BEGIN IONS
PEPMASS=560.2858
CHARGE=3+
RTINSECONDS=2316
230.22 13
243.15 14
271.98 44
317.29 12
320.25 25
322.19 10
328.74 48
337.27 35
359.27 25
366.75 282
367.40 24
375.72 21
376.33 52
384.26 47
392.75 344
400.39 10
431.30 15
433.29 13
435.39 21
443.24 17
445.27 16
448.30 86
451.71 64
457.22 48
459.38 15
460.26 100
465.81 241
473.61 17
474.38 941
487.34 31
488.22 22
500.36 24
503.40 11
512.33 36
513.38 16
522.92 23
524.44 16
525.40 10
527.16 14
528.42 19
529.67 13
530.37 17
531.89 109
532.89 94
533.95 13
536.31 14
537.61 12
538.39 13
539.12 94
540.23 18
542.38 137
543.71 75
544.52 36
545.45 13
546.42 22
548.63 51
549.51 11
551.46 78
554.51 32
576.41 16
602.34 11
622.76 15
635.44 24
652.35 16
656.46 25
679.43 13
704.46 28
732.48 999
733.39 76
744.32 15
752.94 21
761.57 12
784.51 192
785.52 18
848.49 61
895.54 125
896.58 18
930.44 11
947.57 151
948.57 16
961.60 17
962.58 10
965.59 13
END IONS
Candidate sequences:
1. [TMT6plex]-SPQNQYPAELM[Oxidation]R	99%
Molecular formula: C69[13C]4H116N19[15N]O23S; Monoisotopic mass: 1677.8347 Da; Bonds covered: 7 of 11; Precursor neutral mass: 1677.836 Da; Order not fixed by the main ion series: S1-Q3, A8-E9, L10-M11
Interpreted peaks: {"732.48": "y6", "474.38": "b6(2+)", "392.75": "b5(2+)", "366.75": "y6(2+)", "784.51": "b5", "947.57": "b6", "542.38": "b3", "895.54": "y7", "448.30": "y7(2+)", "733.39": "y6 iso1", "512.33": "y8(2+)", "656.46": "b4", "635.44": "y5", "522.92": "b7(2+)", "546.42": "y4-18", "752.94": "b11(2+)", "435.39": "y3", "785.52": "b5 iso1", "896.58": "y7 iso1", "948.57": "b6 iso1"}

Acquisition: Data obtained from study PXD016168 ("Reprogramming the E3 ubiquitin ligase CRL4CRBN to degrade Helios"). The sample analysed here came from Homo sapiens. Sample conditions: run type: fraction series; strain: Jurkat; material: cells; health: T-cell acute lymphoblastic leukemia cell line; time: 4 hours; tmt channels: vehicle (DMSO) x3, ALV1 1 µM, ALV2 1 µM; fraction: 18. Protease: trypsin. MS/MS on Orbitrap Fusion Lumos, fragmentation by CID. Low-resolution MS/MS; allow 0.5 m/z on fragment masses.